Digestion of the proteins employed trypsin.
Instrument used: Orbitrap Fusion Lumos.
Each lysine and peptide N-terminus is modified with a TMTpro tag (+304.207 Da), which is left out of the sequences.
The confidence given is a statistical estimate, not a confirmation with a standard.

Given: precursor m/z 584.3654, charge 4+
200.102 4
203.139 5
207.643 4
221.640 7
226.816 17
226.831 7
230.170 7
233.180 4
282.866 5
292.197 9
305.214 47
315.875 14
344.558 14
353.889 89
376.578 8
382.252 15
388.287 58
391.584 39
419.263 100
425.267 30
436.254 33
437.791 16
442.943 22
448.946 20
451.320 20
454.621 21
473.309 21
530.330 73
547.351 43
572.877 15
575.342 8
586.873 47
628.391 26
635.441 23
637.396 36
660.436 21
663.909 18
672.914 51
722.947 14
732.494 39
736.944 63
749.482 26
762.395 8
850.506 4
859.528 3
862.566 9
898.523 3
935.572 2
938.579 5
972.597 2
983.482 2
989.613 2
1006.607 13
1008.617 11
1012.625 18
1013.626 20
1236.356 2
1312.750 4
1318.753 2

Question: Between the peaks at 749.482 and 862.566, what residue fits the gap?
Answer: Taking the difference yields 113.084, in agreement with leucine or isoleucine (L/I), residue mass 113.084.

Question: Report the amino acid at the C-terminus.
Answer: A = alanine.

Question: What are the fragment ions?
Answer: y2 +LA at 203.139; y3 +K at 635.441; y4 +N at 749.482; y5 +I at 862.566; b1^2 +H at 221.640; b2^2 +K at 437.791; b2^3 at 292.197; b3^2 +A at 473.309; b3^3 at 315.875; b4^2 +N at 530.330; b4^3 at 353.889; b5^2 +L at 586.873; b5^3 at 391.584; b6^2 +T at 637.396; b6^3 at 425.267; b7^2 +A at 672.914; b7^3 at 448.946; b8^2 +Q at 736.944; b10^2 +IN at 850.506; y12-NH3^2 at 938.579; b6-H2O^2 at 628.391; b7-H2O^2 at 663.909; int(AQ) at 200.102; int(NK) at 547.351; int(INK) at 660.436; cleaved tag at 305.214

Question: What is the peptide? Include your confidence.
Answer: HKANLTAQINKLA 99%

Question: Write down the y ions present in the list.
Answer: y2, y3, y4 and y5.

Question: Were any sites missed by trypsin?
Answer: 2 altogether: after K2 and K11.

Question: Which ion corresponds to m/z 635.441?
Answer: You are looking at y3 at m/z 635.441, which corresponds to the last 3 residues (KLA), charge 1+.